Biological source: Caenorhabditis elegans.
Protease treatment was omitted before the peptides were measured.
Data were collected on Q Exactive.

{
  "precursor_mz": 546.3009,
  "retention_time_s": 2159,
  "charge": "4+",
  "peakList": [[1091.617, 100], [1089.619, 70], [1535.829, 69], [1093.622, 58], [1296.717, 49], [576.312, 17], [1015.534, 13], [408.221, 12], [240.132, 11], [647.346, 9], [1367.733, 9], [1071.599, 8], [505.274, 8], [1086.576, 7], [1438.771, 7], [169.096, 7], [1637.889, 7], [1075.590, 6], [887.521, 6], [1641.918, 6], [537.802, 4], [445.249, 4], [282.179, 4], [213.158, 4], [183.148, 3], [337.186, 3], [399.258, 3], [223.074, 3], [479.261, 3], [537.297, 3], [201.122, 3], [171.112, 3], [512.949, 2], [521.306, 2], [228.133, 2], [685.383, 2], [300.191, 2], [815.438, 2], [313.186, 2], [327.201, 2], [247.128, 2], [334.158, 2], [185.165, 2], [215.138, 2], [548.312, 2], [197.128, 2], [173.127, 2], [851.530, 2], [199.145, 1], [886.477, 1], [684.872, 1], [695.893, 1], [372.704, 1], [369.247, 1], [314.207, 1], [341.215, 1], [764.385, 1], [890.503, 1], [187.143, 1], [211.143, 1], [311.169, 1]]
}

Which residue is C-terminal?
It is glutamine (Q).

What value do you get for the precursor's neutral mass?
2181.174 Da, from (m/z − 1.00728) × 4.

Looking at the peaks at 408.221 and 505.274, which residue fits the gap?
gap=97.053; residue=proline (P); residue mass=97.053

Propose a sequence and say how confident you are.
PAAPAPAAPAAPIAPEEEKKKQ
Match confidence: 0.99

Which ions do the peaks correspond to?
1015.53 y8, 1086.58 y9, 1296.72 y11, 1367.73 y12, 1438.77 y13, 1535.83 y14, 169.10 b2, 240.13 b3, 337.19 b4, 408.22 b5, 505.27 b6, 576.31 b7, 647.35 b8, 815.44 b10, 886.48 b11, 548.31 a7, 282.18 internal-API, 311.17 internal-AAPA, 479.26 internal-PAAPAA, 521.31 internal-PAAPIA

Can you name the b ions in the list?
b2, b3, b4, b5, b6, b7, b8, b10 and b11.